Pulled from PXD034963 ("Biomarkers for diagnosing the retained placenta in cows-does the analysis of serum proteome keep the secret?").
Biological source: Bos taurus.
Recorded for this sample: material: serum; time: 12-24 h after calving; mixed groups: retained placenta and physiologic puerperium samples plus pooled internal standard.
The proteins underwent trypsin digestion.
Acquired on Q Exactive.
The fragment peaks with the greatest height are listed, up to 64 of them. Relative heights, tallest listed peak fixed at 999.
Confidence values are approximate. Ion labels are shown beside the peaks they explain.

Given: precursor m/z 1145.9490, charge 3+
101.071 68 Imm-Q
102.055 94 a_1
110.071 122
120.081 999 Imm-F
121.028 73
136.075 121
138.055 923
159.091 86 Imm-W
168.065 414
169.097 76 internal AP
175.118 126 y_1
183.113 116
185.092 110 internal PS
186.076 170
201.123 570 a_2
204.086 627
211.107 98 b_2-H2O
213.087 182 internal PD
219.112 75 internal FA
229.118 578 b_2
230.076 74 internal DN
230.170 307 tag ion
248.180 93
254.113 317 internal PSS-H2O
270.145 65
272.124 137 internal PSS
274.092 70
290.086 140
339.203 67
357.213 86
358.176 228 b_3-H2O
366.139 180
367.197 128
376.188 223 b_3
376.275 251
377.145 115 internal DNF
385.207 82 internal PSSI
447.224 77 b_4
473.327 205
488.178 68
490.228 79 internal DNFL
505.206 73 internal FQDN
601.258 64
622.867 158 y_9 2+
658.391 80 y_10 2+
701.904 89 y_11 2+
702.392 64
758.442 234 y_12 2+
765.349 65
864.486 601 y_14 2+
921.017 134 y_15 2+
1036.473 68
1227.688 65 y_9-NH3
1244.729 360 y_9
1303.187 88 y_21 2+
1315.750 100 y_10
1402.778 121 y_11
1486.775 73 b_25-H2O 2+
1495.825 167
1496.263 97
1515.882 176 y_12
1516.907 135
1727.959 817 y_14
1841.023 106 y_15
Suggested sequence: EVFAPSSIFQDNFLIPDISAPGTWK(tmt)ISAR [strong]
Chemical formula: C157[13C]4H244N37[15N]O45
Calculated monoisotopic mass: 3434.8077 Da
Matched intensity: 64%
Bond coverage: 11 of 28